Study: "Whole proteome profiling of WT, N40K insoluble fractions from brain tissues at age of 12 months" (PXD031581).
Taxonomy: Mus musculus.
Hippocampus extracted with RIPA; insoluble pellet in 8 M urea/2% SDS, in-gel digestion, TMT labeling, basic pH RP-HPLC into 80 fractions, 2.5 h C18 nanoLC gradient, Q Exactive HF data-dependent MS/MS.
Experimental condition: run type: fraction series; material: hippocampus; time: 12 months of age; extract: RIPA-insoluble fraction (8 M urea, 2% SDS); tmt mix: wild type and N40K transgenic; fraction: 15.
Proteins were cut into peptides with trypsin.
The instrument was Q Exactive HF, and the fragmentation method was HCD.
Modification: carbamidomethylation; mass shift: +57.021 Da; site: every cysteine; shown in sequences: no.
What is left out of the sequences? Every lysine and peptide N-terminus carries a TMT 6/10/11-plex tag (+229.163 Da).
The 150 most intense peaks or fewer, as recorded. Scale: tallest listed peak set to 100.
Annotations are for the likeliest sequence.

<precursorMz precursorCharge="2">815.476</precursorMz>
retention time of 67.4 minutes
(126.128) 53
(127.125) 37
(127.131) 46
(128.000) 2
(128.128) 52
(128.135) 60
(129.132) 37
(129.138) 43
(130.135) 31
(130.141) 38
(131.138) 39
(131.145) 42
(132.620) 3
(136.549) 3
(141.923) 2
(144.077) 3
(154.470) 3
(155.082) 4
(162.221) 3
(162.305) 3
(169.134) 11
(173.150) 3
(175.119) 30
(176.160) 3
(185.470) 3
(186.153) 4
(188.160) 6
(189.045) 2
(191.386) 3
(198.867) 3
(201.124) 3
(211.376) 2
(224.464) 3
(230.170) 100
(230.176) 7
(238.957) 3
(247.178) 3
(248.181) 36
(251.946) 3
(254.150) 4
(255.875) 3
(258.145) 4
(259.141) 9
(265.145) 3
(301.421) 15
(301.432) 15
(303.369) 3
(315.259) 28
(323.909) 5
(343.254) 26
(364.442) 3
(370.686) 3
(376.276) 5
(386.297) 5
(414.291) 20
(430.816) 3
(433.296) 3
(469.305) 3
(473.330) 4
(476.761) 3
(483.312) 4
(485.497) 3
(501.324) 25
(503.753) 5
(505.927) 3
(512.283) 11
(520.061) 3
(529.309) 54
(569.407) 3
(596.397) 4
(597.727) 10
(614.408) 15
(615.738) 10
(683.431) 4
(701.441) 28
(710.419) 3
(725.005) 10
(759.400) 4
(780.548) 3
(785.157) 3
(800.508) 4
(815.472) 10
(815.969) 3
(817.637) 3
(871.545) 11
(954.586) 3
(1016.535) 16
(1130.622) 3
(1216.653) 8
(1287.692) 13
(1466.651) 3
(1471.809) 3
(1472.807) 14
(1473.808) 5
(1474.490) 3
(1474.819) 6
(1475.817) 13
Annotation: 126.128 (reporter) | 127.125 (reporter) | 127.131 (reporter) | 128.128 (reporter) | 128.135 (reporter) | 129.132 (reporter) | 129.138 (reporter) | 130.135 (reporter) | 130.141 (reporter) | 131.138 (reporter) | 131.145 (reporter) | 155.082 (internal GP) | 175.119 (y1) | 201.124 (internal SI) | 230.170 (intact tag) | 254.150 (internal GPV) | 258.145 (internal SVA) | 259.141 (y2-NH3) | 315.259 (a1) | 343.254 (b1) | 386.297 (a2) | 414.291 (b2) | 473.330 (a3) | 483.312 (b3-H2O) | 501.324 (b3) | 512.283 (y5-NH3) | 529.309 (y5) | 596.397 (b4-H2O) | 614.408 (b4) | 683.431 (b5-H2O) | 701.441 (b5) | 759.400 (y7) | 800.508 (b6) | 815.472 (parent++) | 815.969 (parent++ M+1) | 871.545 (b7) | 954.586 (b8-H2O) | 1016.535 (y10) | 1216.653 (y12) | 1287.692 (y13)
Proposed sequence: LASISVATEGPVTR
Certainty: 0.99
Elemental formula: C68[13C]4H125N18[15N]O23
Explained intensity: 76%
Backbone bonds with an ion: 9 of 13
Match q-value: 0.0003
Precursor neutral mass: 1628.937 Da